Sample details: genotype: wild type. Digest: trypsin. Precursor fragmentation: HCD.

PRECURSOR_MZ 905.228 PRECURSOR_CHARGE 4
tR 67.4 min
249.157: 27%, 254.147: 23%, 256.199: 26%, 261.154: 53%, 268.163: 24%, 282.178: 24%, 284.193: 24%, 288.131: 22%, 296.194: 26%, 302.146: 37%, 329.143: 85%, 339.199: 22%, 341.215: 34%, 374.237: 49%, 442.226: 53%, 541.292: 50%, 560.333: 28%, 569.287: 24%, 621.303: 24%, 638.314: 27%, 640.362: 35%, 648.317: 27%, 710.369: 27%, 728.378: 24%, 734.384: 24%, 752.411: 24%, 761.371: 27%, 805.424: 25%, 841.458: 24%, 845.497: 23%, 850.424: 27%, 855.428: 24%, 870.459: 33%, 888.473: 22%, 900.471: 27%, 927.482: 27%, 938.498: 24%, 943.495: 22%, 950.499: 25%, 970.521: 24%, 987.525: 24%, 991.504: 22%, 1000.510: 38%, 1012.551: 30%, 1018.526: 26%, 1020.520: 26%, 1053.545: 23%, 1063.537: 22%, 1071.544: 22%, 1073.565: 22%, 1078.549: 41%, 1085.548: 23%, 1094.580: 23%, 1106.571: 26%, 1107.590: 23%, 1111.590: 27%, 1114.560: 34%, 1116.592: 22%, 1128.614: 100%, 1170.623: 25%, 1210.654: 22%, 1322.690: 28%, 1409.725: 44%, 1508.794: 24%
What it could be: {"AEQLVVTFVAGYIAGVFC(cam)AIVSH(cam)PADSVVSVLNK": "uncertain, 40%"}
Observed mass: 3616.883 Da
Assignments:
* 261.154 = y2+
* 284.193 = internal AIV
* 329.143 = b3+
* 341.215 = internal QLV
* 374.237 = y3+
* 442.226 = b4+
* 541.292 = b5+
* 560.333 = y5+
* 569.287 = internal PADSVV
* 640.362 = b6+
* 845.497 = y8+
* 870.459 = b8-H2O+
* 888.473 = b8+
* 943.495 = y9-NH3+
* 970.521 = b9-NH3+
* 991.504 = y18-H2O++
* 1000.510 = y18++
* 1078.549 = y20++
* 1111.590 = y11-NH3+
* 1128.614 = y11+
* 1170.623 = y22++
* 1322.690 = y12+
* 1409.725 = y13+
* 1508.794 = y14+